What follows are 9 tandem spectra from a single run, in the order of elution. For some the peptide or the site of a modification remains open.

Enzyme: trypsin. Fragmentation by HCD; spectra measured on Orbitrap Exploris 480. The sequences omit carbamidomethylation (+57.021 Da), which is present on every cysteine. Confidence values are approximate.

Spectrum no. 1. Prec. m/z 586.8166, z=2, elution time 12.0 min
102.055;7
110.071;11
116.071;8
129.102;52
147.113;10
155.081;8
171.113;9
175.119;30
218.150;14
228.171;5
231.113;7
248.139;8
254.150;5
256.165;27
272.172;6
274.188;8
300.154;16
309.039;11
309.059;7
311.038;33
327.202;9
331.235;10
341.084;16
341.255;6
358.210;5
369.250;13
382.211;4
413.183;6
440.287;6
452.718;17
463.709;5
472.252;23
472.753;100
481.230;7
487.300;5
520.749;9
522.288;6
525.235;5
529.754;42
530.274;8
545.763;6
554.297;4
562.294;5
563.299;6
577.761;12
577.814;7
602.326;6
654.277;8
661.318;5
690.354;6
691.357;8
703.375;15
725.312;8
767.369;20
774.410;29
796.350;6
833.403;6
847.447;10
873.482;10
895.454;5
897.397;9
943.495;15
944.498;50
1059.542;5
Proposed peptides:
1. LGEVATDSKPR (99%)
Elemental formula: C49H85N15O18 | Precursor error: -0.9 ppm
Matched peaks: 102.055 (imm E); 171.113 (b2); 175.119 (y1); 272.172 (y2); 300.154 (b3); 487.300 (y4); 530.274 (y10^2+); 577.814 (parent-H2O^2+); 602.326 (y5); 703.375 (y6); 774.410 (y7); 873.482 (y8); 1059.542 (y10)

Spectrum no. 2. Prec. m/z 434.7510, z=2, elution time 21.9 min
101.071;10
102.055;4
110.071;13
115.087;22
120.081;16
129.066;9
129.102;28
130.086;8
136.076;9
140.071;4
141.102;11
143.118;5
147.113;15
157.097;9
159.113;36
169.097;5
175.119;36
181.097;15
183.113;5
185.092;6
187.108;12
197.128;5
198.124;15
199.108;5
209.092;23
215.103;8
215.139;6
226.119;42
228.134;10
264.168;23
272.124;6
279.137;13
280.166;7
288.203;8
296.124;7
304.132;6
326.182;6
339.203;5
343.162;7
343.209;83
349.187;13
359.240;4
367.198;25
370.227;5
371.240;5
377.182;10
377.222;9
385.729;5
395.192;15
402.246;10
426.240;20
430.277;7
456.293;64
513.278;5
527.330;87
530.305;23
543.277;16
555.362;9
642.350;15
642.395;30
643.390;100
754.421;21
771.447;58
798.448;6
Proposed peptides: none found

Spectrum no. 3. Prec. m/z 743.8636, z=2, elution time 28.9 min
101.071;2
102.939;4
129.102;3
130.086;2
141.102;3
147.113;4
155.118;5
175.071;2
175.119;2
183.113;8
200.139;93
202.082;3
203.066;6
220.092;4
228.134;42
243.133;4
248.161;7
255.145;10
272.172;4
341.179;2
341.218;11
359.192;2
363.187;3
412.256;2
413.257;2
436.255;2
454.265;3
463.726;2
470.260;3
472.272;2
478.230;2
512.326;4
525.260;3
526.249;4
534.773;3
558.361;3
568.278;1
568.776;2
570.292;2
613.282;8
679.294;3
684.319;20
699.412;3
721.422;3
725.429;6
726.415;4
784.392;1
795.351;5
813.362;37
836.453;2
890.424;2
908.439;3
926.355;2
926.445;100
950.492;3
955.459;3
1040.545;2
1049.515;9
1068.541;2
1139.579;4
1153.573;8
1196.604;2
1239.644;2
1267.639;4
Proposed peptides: no peptide assigned

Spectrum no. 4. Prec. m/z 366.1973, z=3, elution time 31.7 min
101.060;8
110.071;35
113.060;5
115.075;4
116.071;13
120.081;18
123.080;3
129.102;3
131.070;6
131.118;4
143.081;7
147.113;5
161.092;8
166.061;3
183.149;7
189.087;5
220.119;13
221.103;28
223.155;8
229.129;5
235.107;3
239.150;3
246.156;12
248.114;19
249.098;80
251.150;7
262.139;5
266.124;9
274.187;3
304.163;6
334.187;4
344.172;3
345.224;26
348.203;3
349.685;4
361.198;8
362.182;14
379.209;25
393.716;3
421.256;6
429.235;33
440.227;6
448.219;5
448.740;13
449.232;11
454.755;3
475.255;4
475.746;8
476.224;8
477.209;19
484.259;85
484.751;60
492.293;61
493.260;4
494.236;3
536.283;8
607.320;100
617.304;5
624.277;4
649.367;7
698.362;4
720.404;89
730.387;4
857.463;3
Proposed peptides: unidentified
A peptide near this m/z would explain some peaks: LQHIDFVRA (3+), giving 246.156 (y2); 345.224 (y3); 379.209 (b3); 492.293 (b4); 607.320 (b5); 720.404 (y6); 857.463 (y7)

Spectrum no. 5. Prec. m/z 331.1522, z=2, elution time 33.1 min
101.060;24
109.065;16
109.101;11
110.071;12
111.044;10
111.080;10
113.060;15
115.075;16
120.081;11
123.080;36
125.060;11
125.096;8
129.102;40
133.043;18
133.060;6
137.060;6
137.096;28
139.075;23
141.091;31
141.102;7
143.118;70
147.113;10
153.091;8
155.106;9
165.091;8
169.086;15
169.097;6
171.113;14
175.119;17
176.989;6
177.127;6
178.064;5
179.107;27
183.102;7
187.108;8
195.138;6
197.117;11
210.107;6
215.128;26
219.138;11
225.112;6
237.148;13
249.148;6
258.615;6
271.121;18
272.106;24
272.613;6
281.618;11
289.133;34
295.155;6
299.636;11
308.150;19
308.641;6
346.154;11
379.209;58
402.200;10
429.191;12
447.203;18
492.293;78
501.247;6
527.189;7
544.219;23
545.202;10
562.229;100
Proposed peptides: no reliable match

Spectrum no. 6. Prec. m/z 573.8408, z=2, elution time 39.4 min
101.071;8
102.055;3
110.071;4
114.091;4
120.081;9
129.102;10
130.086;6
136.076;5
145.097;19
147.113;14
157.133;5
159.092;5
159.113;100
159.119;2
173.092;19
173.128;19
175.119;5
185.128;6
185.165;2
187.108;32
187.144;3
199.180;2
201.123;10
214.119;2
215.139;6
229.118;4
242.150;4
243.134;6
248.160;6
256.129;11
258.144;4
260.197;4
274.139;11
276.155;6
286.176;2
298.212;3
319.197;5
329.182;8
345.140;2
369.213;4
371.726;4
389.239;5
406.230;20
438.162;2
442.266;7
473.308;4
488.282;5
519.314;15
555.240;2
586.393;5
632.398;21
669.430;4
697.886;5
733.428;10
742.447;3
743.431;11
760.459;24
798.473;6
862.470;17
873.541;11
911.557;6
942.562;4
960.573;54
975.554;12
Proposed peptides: unidentified

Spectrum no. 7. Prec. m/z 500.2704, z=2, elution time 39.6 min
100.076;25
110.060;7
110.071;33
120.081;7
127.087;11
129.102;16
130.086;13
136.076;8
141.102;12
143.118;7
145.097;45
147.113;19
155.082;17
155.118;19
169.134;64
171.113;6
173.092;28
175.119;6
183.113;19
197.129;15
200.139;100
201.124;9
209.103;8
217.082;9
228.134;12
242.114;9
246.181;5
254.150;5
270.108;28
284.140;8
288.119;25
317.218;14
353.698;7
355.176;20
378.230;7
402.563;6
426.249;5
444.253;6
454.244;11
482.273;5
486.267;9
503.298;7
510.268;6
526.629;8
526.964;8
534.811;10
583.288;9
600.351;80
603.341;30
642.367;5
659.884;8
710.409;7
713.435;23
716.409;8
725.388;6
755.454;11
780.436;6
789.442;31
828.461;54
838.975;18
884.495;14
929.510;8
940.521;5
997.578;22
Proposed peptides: no peptide assigned
A peptide near this m/z would explain some peaks: NIPVGTTIHAIELRPGGGAK (4+), giving 147.113 (y1); 228.134 (b2); 486.267 (y6); 642.367 (y7); 755.454 (y8); 884.495 (y9); 997.578 (y10)

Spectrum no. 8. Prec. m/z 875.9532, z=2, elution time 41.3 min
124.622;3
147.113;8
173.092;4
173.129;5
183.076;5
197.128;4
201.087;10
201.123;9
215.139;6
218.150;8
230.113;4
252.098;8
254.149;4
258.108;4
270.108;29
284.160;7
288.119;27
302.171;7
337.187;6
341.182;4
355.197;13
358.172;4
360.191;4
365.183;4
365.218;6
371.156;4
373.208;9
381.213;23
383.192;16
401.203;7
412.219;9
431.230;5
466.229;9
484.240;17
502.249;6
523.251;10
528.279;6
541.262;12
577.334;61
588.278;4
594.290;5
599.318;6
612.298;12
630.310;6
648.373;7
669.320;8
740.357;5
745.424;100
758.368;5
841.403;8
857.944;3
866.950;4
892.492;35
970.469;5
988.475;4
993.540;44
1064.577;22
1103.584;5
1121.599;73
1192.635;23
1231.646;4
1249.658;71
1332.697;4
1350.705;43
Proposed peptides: not identified

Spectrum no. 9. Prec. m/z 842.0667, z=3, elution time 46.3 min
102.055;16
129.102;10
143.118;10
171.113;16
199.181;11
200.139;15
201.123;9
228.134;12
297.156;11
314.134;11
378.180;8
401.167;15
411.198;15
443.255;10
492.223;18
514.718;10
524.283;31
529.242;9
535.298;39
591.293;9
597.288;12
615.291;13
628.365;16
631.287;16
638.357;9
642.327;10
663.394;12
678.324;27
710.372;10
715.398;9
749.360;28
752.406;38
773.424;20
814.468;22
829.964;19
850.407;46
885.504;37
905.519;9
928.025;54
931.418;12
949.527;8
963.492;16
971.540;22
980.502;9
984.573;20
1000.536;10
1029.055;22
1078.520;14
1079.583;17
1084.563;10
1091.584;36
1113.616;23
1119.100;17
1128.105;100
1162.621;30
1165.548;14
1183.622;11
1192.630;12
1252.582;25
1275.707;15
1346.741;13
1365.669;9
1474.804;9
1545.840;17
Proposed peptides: no peptide assigned
A peptide near this m/z would explain some peaks: GKTDLISVAVEPTDSPVIAQALAGEEIKPGPHK (4+), giving 535.298 (y5); 628.365 (b6); 663.394 (y6); 715.398 (b7); 814.468 (b8); 885.504 (b9); 905.519 (y8); 984.573 (b10); 1091.584 (y10); 1113.616 (b11); 1162.621 (y11); 1275.707 (y12); 1346.741 (y13); 1474.804 (y14); 1545.840 (y15)